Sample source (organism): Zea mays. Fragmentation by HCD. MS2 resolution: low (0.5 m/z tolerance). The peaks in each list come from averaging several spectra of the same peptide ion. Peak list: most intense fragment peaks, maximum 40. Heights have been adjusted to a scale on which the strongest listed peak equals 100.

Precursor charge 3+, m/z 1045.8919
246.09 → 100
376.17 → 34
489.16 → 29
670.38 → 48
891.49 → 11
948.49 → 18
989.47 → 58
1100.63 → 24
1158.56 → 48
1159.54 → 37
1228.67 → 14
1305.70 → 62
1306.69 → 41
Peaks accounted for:
246.09  y2
670.38  y6
948.49  y8
1158.56  y10
1305.70  y11
376.17  b7^2
1100.63  b10
1228.67  b11
989.47  b18^2
1159.54  y10+i
1306.69  y11+i
Peptide: DLLAKPLSYVQSVTDSLFLPYDLVPDAR (90%)
Modified residues: none; Theoretical neutral mass: 3134.6540 Da; Cleavages seen: 8 of 27; Residues the ladder does not order: D1-L7, S8-V10, S12-L17, L19-P20, Y21-D22, L23-D26, A27-R28